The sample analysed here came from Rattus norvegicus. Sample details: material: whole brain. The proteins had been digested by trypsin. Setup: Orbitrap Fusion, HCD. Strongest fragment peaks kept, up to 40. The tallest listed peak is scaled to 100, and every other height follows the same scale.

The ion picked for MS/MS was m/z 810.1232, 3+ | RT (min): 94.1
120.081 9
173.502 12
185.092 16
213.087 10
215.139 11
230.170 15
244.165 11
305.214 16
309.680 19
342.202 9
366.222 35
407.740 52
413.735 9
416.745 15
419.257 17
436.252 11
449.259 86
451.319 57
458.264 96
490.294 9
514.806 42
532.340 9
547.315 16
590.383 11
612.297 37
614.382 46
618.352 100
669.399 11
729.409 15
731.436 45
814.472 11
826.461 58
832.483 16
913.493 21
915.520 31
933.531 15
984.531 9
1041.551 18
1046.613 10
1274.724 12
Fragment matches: y1 +K[+304.2071] at 451.319; y2 +Y at 614.382; y3 +D at 729.409; y4 +P at 826.461; y4++ at 413.735; y5 +S at 913.493; y6 +A at 984.531; y7 +G at 1041.551; b1 +[+304.2071]-N at 419.257; b2 +A at 490.294; b3 +G at 547.315; b4 +A at 618.352; b5 +L at 731.436; b6 +T at 832.483; b7 +T at 933.531; b8 +L at 1046.613; b10 +LD at 1274.724; b6-H2O at 814.472; b7-H2O at 915.520; int SP at 185.092; int PD at 213.087; int LT at 215.139; int LLD at 342.202; tag ion at 305.214
Best match: [+304.2071]-NAGALTTLLDLGASPDYK[+304.2071], high
Modifications: a TMTpro tag on the N-terminus and a TMTpro tag on K18; Monoisotopic mass: 2427.3506 Da; Precursor error: -1.2 ppm; Cleavages seen: 16 of 17; Observed mass: 2427.348 Da